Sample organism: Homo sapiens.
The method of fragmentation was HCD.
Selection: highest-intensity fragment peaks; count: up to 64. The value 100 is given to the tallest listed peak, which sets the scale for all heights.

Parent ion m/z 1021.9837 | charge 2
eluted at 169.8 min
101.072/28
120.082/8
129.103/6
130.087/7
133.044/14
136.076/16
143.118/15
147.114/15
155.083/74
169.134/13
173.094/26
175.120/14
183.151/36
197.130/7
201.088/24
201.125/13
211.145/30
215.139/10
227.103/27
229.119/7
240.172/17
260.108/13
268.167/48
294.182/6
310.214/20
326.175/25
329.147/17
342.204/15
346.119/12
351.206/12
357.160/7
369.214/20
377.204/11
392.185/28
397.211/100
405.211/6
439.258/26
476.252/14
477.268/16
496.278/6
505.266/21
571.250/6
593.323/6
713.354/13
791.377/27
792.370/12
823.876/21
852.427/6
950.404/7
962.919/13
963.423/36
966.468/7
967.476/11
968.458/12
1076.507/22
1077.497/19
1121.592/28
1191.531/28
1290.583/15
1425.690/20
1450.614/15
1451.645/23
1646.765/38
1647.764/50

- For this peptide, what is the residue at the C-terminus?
  R = arginine.

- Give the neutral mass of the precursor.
  The expression (m/z − 1.00728) × 2 evaluates to 2041.953 Da.

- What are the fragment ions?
  397.211 is b4 | 155.083 is b2 | 1647.764 is y14 iso1 | 268.167 is b3 | 1646.765 is y14 | 963.423 is y8 | 1191.531 is y10 | 791.377 is y6 | 439.258 is internal IEPV | 326.175 is internal EPV | 1076.507 is y9 | 823.876 is y14++ | 369.214 is a4 | 240.172 is a3 | 1450.614 is y12 | 1290.583 is y11 | 476.252 is y4 | 175.120 is y1 | 133.044 is imm(C(cam)) | 967.476 is b9 | 357.160 is internal PVC(cam) | 593.323 is b6 | 405.211 is y3 | 852.427 is b8

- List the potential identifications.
  PGIEPVC(cam)VDLGDWEATER
ID confidence: confident, 99%

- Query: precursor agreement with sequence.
  m/z calculated: 1021.9780. Resulting error: +5.5 ppm.

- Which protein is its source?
  L-xylulose reductase (DCXR, Q7Z4W1), residues 52 to 69.

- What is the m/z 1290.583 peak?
  m/z 1290.583 corresponds to y11, i.e. the last 11 residues (VDLGDWEATER), charge 1+.